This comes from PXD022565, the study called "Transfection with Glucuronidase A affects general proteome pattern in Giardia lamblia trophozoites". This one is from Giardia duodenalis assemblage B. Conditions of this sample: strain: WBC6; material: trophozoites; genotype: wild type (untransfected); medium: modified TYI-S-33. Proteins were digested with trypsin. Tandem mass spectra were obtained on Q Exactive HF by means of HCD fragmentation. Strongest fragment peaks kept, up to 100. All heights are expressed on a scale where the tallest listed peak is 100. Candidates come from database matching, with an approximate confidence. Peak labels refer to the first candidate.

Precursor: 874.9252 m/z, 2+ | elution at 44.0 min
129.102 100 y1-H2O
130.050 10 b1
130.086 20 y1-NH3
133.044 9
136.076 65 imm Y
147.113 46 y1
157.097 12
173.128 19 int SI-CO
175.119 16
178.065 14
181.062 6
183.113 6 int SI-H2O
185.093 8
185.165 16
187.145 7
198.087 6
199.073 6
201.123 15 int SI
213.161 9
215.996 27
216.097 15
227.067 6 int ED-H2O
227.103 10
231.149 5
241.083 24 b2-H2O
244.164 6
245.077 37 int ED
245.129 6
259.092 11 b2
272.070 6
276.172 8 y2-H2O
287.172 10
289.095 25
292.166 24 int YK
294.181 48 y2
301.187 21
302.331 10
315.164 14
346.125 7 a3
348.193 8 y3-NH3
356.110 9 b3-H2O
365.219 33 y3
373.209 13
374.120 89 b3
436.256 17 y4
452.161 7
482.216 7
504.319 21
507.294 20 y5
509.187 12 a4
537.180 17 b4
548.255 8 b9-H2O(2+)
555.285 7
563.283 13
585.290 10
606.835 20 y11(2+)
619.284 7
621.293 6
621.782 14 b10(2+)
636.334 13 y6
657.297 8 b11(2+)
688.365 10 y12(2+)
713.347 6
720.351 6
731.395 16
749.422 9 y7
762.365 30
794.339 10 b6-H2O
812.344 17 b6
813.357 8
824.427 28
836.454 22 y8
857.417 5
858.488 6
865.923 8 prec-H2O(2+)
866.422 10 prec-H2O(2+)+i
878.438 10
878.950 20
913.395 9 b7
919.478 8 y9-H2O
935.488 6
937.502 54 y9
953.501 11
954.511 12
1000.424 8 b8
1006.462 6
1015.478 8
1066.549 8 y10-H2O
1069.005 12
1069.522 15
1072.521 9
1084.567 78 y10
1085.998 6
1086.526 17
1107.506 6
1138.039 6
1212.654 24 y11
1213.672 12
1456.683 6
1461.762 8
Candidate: (ac)-SEDYKFTSIEAAAFK - secure, 99%
Mods: acetylation on the N-terminus; Calculated mass: 1747.8305 Da; Precursor mass error: +3.1 ppm; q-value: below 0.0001; Measured neutral mass: 1747.836 Da; Order taken from the database: none